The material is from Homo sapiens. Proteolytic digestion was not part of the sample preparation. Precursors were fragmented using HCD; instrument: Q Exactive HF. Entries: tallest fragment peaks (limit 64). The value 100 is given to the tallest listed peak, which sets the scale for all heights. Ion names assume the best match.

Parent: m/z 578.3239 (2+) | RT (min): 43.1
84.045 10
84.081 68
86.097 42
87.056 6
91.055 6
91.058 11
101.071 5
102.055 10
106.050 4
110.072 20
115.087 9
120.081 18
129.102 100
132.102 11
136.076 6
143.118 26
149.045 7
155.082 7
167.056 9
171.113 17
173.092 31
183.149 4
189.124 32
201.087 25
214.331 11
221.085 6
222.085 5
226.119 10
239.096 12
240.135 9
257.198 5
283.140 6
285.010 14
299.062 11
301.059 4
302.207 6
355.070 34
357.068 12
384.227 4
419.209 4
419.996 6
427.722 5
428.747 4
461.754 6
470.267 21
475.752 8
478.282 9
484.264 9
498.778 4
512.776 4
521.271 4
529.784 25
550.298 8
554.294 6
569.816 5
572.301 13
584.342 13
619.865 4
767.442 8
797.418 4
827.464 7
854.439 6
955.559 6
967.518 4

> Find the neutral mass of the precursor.
Multiplying (m/z − 1.00728) by 2 gives a neutral mass of 1154.633 Da.

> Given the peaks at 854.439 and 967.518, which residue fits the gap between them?
It works out to 113.079, which fits leucine or isoleucine (L/I) (residue mass 113.084).

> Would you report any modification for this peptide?
No modifications to list.

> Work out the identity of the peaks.
132.102 → y1
189.124 → y2
302.207 → y3
584.342 → y6
827.464 → y8
955.559 → y9
478.282 → y9^2
201.087 → b2
572.301 → b5
797.418 → b7
854.439 → b8
427.722 → b8^2
967.518 → b9
484.264 → b9^2
512.776 → b10^2
171.113 → y2-H2O
554.294 → b5-H2O
419.209 → b8-NH3^2
475.752 → b9-NH3^2
173.092 → a2
283.140 → internal-PQG
84.045 → immonium E-H2O
84.081 → immonium K-NH3
86.097 → immonium L/I
101.071 → immonium Q
102.055 → immonium E

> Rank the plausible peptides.
AEKKDPQGLGL
P(correct): 0.99
Other possibilities: none

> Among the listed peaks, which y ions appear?
y1, y2, y3, y6, y8 and y9.

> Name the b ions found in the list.
b2, b5, b7, b8, b9 and b10.

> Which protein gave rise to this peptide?
Nuclear pore complex protein Nup155 (NUP155, O75694), residues 937 to 947.